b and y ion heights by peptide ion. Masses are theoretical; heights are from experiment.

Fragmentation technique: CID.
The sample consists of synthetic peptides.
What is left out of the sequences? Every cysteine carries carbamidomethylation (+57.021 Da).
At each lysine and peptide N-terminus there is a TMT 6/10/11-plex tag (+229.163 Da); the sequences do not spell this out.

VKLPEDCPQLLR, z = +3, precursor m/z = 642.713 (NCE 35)
329.239	5	b1
343.752	14	b2 2+
400.294	17	b3 2+
401.287	8	y3
448.820	1	b4 2+
513.342	15	b5 2+
529.346	3	y4
564.279	2	y9 2+
570.855	100	b6 2+
620.821	5	y10 2+
626.398	9	y5
650.870	15	b7 2+
686.497	3	b2
699.397	2	b8 2+
763.426	29	b9 2+
786.429	47	y6
799.581	18	b3
819.968	17	b10 2+
876.510	12	b11 2+
901.456	7	y7
1030.499	1	y8
1127.551	17	y9
1140.703	2	b6
1240.635	2	y10

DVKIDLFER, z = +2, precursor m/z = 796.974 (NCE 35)
345.197	5	b1
444.266	2	b2
451.230	2	y3
457.807	2	b4 2+
515.321	22	b5 2+
564.314	93	y4
571.863	5	b6 2+
575.345	2	y7 2+
624.879	100	y8 2+
645.397	7	b7 2+
679.341	4	y5
709.918	14	b8 2+
801.523	3	b3
914.608	4	b4
1029.635	86	b5
1142.719	3	b6
1149.683	4	y7
1248.751	7	y8
1289.787	2	b7
1418.830	13	b8

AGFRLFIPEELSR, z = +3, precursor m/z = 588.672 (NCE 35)
175.119	3	y1
301.207	3	b1
317.164	2	y5 2+
331.203	20	b4 2+
358.229	5	b2
365.690	8	y6 2+
375.235	20	y3
387.745	3	b5 2+
422.232	1	y7 2+
461.279	16	b6 2+
504.278	53	y4
505.297	13	b3
517.821	21	b7 2+
566.347	6	b8 2+
630.869	31	b9 2+
633.320	6	y5
695.390	100	b10 2+
703.893	2	y11 2+
730.373	66	y6
732.404	13	y12 2+
751.932	39	b11 2+
774.482	2	b5
795.448	40	b12 2+
843.457	8	y7
921.551	2	b6
990.525	5	y8
1034.635	9	b7
1103.609	10	y9

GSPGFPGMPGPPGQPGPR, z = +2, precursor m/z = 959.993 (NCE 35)
287.192	3	b1
374.224	19	b2
426.246	12	y4
528.298	15	b4
554.305	1	y5
611.326	2	y6
622.814	3	y13 2+
675.366	50	b5
708.379	5	y7
772.419	2	b6
773.385	7	y16 2+
805.432	14	y8
816.901	1	y17 2+
829.441	25	b7
862.453	7	y9
960.481	2	b8
1057.534	1	b9
1090.546	5	y11
1114.555	8	b10
1147.568	7	y12
1244.620	100	y13
1365.682	1	b13
1391.689	4	y14
1448.710	3	y15
1493.741	9	b14
1545.763	28	y16
1632.795	3	y17

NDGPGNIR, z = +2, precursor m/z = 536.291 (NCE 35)
175.119	4	y1
230.137	4	y4 2+
288.203	1	y2
307.174	1	y6 2+
344.213	5	b1
459.267	88	y4
516.262	8	b3
556.320	3	y5
613.342	100	y6
670.336	4	b5
728.369	4	y7
784.379	13	b6
897.463	8	b7

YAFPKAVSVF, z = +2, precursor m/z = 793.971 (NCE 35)
393.234	21	b1
464.271	30	b2
533.328	24	b5 2+
568.847	54	b6 2+
597.858	2	y9 2+
611.339	40	b3
618.381	100	b7 2+
661.897	85	b8 2+
708.392	1	b4
711.431	63	b9 2+
879.550	3	y6
976.603	57	y7
1065.650	2	b5
1123.671	21	y8
1136.687	2	b6
1194.708	21	y9
1235.755	3	b7

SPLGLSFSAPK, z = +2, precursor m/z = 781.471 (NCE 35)
317.202	21	b1
376.276	11	y1
473.328	100	y2
527.339	12	b3
544.366	17	y3
584.361	19	b4
623.374	14	y10 2+
631.398	24	y4
697.445	32	b5
784.477	4	b6
865.498	43	y6
931.545	12	b7
978.582	9	y7
1018.577	23	b8
1035.604	21	y8
1089.614	41	b9
1148.688	3	y9
1245.740	47	y10

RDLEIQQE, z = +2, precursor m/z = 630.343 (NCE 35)
276.119	6	y2
372.216	15	b4 2+
386.271	15	b1
404.178	8	y3
428.758	9	b5 2+
492.787	36	b6 2+
501.298	48	b2
517.262	28	y4
556.817	100	b7 2+
614.382	15	b3
743.425	24	b4
759.388	7	y6
856.509	16	b5
984.568	25	b6
1112.626	1	b7

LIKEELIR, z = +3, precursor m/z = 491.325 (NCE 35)
175.119	14	y1
288.203	1	y2
343.254	5	b1
401.287	15	y3
407.302	5	b3 2+
456.338	3	b2
471.823	24	b4 2+
508.819	6	y6 2+
530.330	11	y4
536.344	50	b5 2+
565.361	15	y7 2+
592.886	100	b6 2+
649.428	50	b7 2+
659.372	36	y5